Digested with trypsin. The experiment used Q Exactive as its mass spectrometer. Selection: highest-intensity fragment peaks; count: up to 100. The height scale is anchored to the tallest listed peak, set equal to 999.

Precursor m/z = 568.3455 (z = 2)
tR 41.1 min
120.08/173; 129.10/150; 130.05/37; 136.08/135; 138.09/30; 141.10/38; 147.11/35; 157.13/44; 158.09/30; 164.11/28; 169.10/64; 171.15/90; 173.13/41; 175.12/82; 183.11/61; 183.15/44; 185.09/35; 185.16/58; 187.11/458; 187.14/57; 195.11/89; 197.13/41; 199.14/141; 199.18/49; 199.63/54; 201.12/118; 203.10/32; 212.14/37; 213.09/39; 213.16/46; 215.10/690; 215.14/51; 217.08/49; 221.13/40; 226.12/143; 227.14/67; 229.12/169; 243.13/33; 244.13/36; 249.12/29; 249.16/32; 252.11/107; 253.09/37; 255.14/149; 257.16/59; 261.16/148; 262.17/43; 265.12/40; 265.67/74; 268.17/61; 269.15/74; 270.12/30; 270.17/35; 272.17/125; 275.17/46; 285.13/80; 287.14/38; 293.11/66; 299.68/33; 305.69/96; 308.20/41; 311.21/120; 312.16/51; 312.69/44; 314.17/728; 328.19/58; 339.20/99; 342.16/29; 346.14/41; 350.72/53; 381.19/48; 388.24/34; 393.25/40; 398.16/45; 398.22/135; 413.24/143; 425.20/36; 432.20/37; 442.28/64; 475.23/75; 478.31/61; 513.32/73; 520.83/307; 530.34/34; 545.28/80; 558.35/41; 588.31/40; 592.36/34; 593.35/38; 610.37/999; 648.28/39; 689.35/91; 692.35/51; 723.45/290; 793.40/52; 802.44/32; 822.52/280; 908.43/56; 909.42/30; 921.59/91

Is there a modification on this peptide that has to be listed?
None.

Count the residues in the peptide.
The peptide is 11 residues long.

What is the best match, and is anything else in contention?
DVVVIPAGIPR, probability 99%

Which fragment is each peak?
int PA-CO (141.10), y1-NH3 (158.09), int PA (169.10), int VV-CO (171.15), y1 (175.12), int VI-CO (185.16), a2 (187.11), int VV (199.14), int VI (213.16), b2 (215.10), int PAG (226.12), y2-NH3 (255.14), y5++ (257.16), int GIP (268.17), y2 (272.17), y6++ (305.69), b3 (314.17), int IPAG (339.20), b4 (413.24), y4 (442.28), y5 (513.32), y6-NH3 (593.35), y6 (610.37), y7 (723.45), y8 (822.52), y9 (921.59)